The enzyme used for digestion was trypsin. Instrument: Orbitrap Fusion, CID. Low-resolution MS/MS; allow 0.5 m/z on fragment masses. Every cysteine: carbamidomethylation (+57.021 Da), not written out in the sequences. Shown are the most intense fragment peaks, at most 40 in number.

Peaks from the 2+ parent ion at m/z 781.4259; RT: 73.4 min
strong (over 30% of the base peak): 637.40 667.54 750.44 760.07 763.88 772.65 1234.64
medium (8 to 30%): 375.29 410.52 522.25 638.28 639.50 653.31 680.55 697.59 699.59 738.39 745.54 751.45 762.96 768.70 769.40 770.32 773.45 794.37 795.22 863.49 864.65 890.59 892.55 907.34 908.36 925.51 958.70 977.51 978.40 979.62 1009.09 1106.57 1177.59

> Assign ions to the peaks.
y3 +TVR at 375.29, y4 +F at 522.25, y5 +D at 637.40, y6 +I at 750.44, y7 +L at 863.49, y8 +N at 977.51, y9 +E at 1106.57, y10 +A at 1177.59, y11 +G at 1234.64, y12++ +V at 667.54, b9 at 925.51, b8-H2O at 794.37, precursor-H2O++ at 772.65, y5 isotope at 638.28, y6 isotope at 751.45, y8 isotope at 978.40

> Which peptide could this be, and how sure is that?
EVVGAENLIDFTVR (near certain)

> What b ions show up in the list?
b9.

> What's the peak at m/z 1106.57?
Identity of m/z 1106.57: y9 - the last 9 residues (ENLIDFTVR), charge 1+.

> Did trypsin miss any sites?
None.